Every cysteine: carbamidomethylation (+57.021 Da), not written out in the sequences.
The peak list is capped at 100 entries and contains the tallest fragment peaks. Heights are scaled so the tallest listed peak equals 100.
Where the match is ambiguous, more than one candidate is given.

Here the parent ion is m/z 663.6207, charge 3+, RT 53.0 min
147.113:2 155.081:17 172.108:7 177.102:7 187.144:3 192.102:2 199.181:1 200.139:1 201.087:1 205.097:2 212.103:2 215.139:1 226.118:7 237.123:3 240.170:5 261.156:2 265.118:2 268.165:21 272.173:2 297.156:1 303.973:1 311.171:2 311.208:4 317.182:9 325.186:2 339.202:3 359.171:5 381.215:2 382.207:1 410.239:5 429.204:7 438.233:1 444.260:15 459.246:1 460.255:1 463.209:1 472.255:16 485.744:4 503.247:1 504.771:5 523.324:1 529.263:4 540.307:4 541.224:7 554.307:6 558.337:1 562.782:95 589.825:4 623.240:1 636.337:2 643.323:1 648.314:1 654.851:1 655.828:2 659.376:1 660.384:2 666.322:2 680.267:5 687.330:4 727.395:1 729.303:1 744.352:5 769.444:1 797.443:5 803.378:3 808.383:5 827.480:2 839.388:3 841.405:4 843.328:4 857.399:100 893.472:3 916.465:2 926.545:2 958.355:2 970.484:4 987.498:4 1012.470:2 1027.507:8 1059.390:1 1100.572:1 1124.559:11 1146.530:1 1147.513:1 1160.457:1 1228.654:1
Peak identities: 147.113 y1, 237.123 a2, 261.156 y2, 265.118 b2, 463.209 y4, 623.240 y5, 643.323 b6, 680.267 y6, 843.328 y7, 958.355 y8, 1059.390 y9, 1146.530 b10, 1160.457 y10
Putative peptide: YTIGHAWTTDYGCSDNK
Estimated probability: 0.90
Elemental formula: C86H121N23O30S
Mass error: +1.6 ppm
Share of listed intensity explained: 5%
Cleavages seen: 11 of 16
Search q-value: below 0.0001
Species: Bos taurus
Observed mass: 1987.840 Da
Order not shown by the fragments: Y1-T2, I3-A6, S14-D15

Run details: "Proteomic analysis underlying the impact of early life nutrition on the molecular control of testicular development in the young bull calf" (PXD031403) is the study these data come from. The biological material was derived from Bos taurus. The sample: material: testes parenchyma. The digest was prepared with trypsin. Which instrument and fragmentation? Q Exactive and HCD.